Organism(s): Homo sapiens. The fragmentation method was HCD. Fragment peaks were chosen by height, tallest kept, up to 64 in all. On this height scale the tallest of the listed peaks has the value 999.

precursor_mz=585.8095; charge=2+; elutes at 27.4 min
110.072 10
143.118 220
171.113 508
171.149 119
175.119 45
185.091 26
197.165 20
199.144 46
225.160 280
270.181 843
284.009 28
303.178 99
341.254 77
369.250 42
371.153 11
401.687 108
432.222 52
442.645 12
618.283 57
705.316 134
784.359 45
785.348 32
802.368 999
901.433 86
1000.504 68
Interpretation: AVVVPSGQ(+0.98)EQR
Match confidence: high
Formula: C49H83N15O18
Calculated monoisotopic mass: 1169.6041 Da
Explained intensity: 91%
Cleavages seen: 8 of 10
Source protein: HLA class I histocompatibility antigen, C alpha chain (HLA-C, P10321)
Organism: Homo sapiens
Observed mass: 1169.604 Da
Order not fixed by the main ion series: A1-V2, G7-Q8
Assignments:
a2	143.118
b2	171.113
int(VV-CO)	171.149
y1	175.119
int(PS)	185.091
int(VV)	199.144
b3	270.181
y2	303.178
a4	341.254
b4	369.250
int(PSGQ(+0.98))	371.153
y7^2+	401.687
y3	432.222
y5	618.283
y6	705.316
y7-H2O	784.359
y7-NH3	785.348
y7	802.368
y8	901.433
y9	1000.504